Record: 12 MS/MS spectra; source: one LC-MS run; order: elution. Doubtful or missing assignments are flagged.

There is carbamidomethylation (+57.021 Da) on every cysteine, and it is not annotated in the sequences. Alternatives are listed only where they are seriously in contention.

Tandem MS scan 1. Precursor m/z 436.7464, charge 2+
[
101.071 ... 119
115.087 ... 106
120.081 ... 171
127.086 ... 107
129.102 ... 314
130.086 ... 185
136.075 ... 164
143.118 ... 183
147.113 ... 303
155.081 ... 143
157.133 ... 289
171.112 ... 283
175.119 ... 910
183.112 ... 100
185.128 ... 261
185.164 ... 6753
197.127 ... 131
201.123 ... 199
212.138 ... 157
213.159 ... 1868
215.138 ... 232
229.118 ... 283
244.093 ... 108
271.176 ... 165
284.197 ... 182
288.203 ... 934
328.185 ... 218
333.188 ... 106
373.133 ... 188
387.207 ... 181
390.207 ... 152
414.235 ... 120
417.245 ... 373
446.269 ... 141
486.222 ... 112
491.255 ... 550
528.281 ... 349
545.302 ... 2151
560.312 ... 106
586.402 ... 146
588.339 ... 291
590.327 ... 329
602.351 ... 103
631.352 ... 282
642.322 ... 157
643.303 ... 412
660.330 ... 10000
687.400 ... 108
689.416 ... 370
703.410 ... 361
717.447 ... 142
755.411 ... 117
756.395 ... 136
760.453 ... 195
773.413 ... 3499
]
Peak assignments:
175.12	y1 +R
288.20	y2 +I
417.25	y3 +E
545.30	y4 +Q
660.33	y5 +D
773.41	y6 +L
387.21	y6²⁺
213.16	b2 +VL
328.19	b3 +D
271.18	y2-NH3
528.28	y4-NH3
642.32	y5-H2O
643.30	y5-NH3
185.16	a2
201.12	internal LD-CO
229.12	internal LD
244.09	internal DQ
373.13	internal DQE
101.07	immonium Q
Peptide candidates:
1. VLDQEIR, 95%
Elemental formula: C37H65N11O13
Backbone bonds with an ion: 6 of 6
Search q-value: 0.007
Order not shown by the fragments: none

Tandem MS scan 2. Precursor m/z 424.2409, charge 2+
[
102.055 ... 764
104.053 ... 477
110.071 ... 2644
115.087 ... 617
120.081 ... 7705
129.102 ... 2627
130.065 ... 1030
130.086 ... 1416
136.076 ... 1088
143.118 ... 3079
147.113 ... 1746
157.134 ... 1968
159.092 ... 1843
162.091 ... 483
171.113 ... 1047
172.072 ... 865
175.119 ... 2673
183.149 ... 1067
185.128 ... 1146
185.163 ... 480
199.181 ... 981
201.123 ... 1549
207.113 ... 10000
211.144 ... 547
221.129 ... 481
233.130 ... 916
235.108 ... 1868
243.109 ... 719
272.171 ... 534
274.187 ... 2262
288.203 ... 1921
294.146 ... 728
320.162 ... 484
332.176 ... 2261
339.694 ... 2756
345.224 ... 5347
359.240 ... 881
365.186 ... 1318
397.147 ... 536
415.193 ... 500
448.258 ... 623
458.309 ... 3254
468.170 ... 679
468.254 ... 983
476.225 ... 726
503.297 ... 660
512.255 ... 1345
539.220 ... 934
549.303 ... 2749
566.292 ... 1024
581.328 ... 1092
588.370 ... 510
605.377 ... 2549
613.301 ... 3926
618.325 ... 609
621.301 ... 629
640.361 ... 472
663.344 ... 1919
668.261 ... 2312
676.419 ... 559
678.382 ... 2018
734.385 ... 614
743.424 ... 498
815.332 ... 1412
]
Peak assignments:
175.12	y1 +R
288.20	y2 +L
359.24	y3 +A
458.31	y4 +V
605.38	y5 +F
676.42	y6 +A
172.07	b2 +NG
243.11	b3 +A
120.08	immonium F
Peptide candidates:
1. NGAFVALR, 90%
Elemental formula: C38H62N12O10
Backbone bonds with an ion: 6 of 7
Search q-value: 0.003
Order not shown by the fragments: N1-G2
Looks chimeric with: DSGHAAEFIAVR/3 at m/z 424.88, with y2 274.19, y3 345.22, b4 397.15, b6 539.22, b7 668.26, b8 815.33

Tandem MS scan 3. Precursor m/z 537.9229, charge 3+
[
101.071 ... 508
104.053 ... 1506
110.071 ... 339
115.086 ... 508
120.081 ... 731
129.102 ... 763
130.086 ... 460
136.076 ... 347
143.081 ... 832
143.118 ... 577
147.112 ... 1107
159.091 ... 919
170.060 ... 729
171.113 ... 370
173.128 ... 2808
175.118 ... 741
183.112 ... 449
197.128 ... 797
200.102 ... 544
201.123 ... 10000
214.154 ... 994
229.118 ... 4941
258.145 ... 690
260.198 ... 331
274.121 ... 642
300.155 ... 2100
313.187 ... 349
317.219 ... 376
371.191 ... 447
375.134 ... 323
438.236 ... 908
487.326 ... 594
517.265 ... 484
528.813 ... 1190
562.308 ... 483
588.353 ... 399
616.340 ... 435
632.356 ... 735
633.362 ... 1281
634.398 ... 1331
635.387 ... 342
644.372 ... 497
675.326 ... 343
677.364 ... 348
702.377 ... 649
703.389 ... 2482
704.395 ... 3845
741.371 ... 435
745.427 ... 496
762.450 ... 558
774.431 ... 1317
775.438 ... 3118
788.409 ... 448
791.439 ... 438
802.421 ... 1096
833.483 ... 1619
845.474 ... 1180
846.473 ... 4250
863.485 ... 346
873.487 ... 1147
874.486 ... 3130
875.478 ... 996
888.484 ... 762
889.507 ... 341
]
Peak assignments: no assignments
Peptide candidates: no reliable match

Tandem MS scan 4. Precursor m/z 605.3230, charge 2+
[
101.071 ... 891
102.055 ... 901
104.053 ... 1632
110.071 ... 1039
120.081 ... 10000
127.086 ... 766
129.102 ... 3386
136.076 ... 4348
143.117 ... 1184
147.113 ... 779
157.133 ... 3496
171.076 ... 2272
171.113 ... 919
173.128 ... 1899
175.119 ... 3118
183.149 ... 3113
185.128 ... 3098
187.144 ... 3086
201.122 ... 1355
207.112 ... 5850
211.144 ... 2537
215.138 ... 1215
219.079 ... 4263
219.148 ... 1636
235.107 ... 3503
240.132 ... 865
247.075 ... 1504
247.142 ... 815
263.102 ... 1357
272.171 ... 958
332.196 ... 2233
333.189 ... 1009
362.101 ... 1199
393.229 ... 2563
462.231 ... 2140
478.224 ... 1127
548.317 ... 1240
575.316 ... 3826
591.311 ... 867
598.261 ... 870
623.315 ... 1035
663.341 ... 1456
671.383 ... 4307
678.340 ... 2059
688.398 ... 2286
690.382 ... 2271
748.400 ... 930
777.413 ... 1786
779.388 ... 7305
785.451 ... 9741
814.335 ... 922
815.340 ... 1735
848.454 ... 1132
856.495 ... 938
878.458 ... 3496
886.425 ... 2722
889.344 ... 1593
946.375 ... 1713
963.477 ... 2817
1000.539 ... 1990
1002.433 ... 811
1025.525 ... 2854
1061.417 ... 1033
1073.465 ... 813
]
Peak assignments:
175.12	y1 +R
478.22	y4 +STD
591.31	y5 +L
678.34	y6 +S
779.39	y7 +T
878.46	y8 +V
1025.53	y9 +F
185.13	b2 +AL
332.20	b3 +F
157.13	a2
120.08	immonium F
Peptide candidates:
1. ALFVTSLSTDR, 90%
Elemental formula: C53H88N14O18
Backbone bonds with an ion: 7 of 10
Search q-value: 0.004
Order not shown by the fragments: A1-L2, S8-D10
Looks chimeric with: DMDASPLGFEK/2 at m/z 605.28, with y1 147.11, b2 247.08, b3 362.10, y6 690.38, y7 777.41, y8 848.45, y9 963.48

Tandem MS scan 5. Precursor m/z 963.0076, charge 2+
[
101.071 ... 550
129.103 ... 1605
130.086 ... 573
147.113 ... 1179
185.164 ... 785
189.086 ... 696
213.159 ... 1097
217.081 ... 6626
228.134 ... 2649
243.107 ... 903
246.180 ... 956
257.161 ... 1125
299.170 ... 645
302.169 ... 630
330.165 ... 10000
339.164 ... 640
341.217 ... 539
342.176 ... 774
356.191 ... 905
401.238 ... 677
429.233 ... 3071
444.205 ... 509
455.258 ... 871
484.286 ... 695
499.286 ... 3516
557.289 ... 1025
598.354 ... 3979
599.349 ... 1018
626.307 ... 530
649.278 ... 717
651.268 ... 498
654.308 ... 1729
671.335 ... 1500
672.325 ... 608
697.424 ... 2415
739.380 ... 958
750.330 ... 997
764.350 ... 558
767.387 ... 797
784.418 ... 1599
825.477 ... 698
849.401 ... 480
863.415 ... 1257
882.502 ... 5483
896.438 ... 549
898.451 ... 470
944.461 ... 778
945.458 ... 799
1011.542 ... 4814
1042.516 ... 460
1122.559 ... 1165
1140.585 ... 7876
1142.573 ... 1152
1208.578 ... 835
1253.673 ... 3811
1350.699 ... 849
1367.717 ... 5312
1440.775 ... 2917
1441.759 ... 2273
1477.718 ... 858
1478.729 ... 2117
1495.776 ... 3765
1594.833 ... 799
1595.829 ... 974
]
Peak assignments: no assignments
Peptide candidates: none found

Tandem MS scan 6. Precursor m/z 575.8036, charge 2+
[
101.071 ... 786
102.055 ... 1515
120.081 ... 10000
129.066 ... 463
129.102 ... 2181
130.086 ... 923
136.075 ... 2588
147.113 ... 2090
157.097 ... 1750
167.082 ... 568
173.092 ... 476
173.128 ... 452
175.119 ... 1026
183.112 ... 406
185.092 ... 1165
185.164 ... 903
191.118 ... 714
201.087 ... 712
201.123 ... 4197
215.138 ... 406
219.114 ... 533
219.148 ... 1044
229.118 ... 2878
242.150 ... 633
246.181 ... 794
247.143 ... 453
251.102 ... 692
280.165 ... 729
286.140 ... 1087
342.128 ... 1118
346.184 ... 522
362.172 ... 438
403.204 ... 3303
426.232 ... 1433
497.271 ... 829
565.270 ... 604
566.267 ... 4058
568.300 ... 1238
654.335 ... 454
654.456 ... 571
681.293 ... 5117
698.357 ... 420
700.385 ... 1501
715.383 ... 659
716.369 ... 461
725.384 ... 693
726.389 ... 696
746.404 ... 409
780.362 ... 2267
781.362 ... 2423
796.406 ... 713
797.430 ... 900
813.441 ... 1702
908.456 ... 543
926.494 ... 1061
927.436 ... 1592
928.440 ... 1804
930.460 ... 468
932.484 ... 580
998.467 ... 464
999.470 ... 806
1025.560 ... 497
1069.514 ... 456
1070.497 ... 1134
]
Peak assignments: no assignments
Peptide candidates: unknown
A peptide near this m/z would explain some peaks: VEPSLQAAFVDYGGNR/3 at m/z 574.95, with y1 175.12, b2 229.12, y3 346.18, y4 403.20, y5 566.27, y6 681.29, b7 725.38, y7 780.36, y8 927.44, y9 998.47

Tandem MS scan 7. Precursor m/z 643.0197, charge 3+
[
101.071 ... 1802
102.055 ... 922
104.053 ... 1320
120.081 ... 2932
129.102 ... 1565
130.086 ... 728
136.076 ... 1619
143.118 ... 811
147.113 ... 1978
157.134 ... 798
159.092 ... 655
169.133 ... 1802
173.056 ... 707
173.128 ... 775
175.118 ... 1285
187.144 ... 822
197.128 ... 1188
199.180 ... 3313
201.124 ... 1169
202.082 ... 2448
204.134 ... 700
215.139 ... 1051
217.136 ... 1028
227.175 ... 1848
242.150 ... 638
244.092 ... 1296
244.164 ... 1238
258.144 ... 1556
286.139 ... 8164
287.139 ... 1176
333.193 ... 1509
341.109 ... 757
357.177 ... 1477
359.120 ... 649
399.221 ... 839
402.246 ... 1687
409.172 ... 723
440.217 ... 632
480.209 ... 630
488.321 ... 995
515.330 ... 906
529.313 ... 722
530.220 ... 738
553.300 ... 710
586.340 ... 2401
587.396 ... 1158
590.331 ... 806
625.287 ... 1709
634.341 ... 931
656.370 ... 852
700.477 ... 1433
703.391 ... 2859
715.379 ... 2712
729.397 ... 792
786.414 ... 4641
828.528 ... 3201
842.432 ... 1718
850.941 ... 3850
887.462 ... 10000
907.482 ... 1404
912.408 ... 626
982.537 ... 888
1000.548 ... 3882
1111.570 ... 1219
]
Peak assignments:
175.12	y1 +R
402.25	y4 +GVA
515.33	y5 +I
703.39	y7 +GM
729.40	y14²⁺
850.94	y16²⁺ +QD
907.48	y17²⁺ +L
227.18	b2 +IL
1111.57	b10
842.43	y16-NH3²⁺
199.18	a2
242.15	internal AIG
357.18	internal LQD
101.07	immonium Q
104.05	immonium M
Peptide candidates:
1. ILQDADRLDAIGMIGVAR, 90%
Elemental formula: C82H143N25O26S
Backbone bonds with an ion: 8 of 17
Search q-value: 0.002
Order not shown by the fragments: Q3-D4, A5-A10, G12-M13, G15-A17

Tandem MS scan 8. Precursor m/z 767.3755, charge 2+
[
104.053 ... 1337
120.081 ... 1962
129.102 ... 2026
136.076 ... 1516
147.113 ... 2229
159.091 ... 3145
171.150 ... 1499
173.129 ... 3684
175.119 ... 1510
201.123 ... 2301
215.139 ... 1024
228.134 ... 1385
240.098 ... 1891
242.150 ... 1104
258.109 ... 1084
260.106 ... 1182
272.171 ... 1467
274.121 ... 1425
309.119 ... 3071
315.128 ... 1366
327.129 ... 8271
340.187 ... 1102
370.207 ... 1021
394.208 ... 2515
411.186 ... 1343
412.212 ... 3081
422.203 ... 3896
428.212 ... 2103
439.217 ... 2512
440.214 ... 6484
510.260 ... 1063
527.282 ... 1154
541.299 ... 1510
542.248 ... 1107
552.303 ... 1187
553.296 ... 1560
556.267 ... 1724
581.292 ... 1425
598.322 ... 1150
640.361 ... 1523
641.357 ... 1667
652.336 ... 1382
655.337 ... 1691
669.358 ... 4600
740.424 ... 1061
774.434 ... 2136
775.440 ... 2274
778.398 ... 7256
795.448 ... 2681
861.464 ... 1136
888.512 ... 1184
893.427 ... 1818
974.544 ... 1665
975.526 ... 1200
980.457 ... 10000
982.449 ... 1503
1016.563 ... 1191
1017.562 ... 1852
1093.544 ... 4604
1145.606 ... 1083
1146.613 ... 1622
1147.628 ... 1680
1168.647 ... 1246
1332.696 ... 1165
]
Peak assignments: no assignments
Peptide candidates: none found

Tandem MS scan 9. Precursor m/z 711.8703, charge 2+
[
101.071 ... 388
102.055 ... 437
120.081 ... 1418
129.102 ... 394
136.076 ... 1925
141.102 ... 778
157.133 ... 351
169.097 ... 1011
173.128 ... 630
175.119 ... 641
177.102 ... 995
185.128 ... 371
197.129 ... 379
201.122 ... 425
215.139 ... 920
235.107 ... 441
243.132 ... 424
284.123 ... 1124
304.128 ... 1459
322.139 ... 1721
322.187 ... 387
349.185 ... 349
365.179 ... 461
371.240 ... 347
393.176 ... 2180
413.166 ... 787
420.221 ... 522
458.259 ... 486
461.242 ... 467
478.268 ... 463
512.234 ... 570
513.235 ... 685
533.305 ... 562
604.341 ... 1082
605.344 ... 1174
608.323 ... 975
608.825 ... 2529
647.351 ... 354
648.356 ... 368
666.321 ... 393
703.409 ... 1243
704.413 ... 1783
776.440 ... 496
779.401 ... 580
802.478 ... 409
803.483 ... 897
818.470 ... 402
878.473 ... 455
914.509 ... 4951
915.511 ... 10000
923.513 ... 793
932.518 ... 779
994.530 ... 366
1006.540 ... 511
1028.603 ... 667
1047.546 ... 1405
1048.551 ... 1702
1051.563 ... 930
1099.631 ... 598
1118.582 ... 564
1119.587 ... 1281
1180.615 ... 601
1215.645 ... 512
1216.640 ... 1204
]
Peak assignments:
175.12	y1 +R
322.19	y2 +F
776.44	y6
923.51	y7 +F
994.53	y8 +A
1051.56	y9 +G
1180.62	y10 +E
647.35	y11²⁺ +L
243.13	b2 +EL
102.06	a1
215.14	a2
101.07	immonium Q
120.08	immonium F
Peptide candidates:
1. ELEGAFNQLVFR, 90%
Elemental formula: C65H99N17O19
Backbone bonds with an ion: 8 of 11
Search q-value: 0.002
Order not shown by the fragments: N7-V10

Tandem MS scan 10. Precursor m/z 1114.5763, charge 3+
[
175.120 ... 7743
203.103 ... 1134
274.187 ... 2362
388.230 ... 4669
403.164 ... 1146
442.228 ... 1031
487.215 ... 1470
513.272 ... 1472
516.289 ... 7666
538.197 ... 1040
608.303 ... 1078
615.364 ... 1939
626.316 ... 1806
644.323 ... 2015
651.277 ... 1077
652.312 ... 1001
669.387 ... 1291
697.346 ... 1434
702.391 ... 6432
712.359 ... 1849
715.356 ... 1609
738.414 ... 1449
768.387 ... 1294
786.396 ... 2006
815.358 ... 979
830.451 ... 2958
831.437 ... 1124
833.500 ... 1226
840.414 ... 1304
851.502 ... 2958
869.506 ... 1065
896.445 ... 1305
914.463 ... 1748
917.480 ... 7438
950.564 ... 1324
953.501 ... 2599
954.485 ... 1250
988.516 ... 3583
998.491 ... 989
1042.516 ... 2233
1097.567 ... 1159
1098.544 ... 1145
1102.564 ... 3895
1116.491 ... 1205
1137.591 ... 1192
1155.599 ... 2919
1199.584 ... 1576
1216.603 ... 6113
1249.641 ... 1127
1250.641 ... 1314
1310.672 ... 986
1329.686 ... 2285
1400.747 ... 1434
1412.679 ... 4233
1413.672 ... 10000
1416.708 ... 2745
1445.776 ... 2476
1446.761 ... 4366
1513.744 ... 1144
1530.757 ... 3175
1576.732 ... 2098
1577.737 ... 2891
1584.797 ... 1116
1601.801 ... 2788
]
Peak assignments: no assignments
Peptide candidates: none found

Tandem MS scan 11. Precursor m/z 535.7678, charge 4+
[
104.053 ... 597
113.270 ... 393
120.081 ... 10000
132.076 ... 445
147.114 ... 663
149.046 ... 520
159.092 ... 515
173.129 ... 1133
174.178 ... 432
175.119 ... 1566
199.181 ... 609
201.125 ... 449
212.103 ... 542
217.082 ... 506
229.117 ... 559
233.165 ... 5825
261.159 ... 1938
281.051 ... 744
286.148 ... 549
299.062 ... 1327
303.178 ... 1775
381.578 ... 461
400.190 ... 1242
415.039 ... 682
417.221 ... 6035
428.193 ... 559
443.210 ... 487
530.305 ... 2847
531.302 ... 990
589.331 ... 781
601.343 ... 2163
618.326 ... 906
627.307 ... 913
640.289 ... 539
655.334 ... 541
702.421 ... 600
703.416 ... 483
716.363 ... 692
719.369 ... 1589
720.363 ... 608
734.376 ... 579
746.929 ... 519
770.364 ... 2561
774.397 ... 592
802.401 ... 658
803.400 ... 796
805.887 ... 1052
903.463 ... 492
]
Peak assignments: no assignments
Peptide candidates: no reliable match

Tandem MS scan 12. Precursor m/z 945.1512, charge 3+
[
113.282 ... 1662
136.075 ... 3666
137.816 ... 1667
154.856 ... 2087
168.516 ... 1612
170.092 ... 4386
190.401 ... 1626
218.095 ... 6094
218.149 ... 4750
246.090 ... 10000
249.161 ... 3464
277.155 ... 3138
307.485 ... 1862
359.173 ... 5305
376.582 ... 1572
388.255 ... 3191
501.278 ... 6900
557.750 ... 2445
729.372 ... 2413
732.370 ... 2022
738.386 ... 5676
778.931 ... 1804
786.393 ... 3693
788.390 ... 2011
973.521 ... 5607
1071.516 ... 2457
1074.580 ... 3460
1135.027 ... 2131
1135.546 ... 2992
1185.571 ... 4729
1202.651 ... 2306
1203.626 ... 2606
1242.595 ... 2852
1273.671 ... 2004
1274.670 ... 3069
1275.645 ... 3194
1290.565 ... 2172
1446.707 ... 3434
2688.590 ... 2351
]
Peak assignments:
218.15	y2 +AK
388.26	y4 +AV
973.52	y10
1074.58	y11 +T
1203.63	y12 +E
1274.67	y13 +A
277.16	b2 +LY
1202.65	b11
1446.71	b13 +DE
249.16	a2
136.08	immonium Y
Peptide candidates:
1. LYAAFPHFAAIDEIAETDSAQIAAVAK, 90%
Elemental formula: C130H197N31O40
Backbone bonds with an ion: 9 of 26
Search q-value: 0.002
Order not shown by the fragments: L1-Y2, A3-I11, D12-E13, D18-A23, A24-V25, A26-K27

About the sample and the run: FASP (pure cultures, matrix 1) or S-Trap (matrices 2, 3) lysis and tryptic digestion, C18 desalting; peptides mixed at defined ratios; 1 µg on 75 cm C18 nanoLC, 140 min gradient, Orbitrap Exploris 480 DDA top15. Proteins were digested with trypsin. Spectra from Orbitrap Exploris 480, fragmentation method HCD.